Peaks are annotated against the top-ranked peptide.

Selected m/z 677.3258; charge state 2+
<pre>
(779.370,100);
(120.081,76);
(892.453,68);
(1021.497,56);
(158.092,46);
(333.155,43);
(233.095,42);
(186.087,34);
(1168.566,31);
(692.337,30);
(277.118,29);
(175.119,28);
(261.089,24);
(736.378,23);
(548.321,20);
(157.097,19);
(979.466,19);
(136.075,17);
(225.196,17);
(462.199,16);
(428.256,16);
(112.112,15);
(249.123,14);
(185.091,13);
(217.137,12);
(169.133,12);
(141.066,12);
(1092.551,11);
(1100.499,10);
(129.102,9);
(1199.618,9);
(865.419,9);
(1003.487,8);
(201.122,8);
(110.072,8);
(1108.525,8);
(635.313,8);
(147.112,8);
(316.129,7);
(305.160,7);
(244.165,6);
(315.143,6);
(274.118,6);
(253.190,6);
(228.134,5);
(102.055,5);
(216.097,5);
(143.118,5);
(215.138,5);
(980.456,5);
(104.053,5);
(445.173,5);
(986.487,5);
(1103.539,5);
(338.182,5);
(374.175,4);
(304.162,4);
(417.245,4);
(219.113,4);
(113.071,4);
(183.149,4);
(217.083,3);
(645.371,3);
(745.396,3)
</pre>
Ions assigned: E immonium 102.055, M immonium 104.053, F immonium 120.081, a(2) 158.092, y(1) 175.119, b(2) 186.087, int(IS) 201.122, int(AF) 219.113, int(FE-CO) 249.123, int(FE) 277.118, y(2) 304.162, a(3) 305.160, b(3)-H2O 315.143, b(3)-NH3 316.129, b(3) 333.155, int(MIE) 374.175, y(3) 417.245, b(4)-NH3 445.173, b(4) 462.199, y(5) 635.313, y(6) 692.337, y(7) 779.370, y(8) 892.453, y(9)-H2O 1003.487, y(9) 1021.497, y(10) 1168.566
Ranking: {"NAFEISGSMIER": "99%"}
Calculated mass: 1352.6395 Da
Cleavages seen: 9 of 11

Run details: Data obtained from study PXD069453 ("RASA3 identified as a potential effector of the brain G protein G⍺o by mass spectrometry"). Sampled organism(s): Mus musculus. Recorded for this sample: material: whole brain lysate immunoprecipitate; treatment: anti-Gαo IP, GDP; dose: 100 µM nucleotide; extract: gel plug in-gel tryptic digest. Proteolysis: trypsin. The experiment used Q Exactive Plus as its mass spectrometer.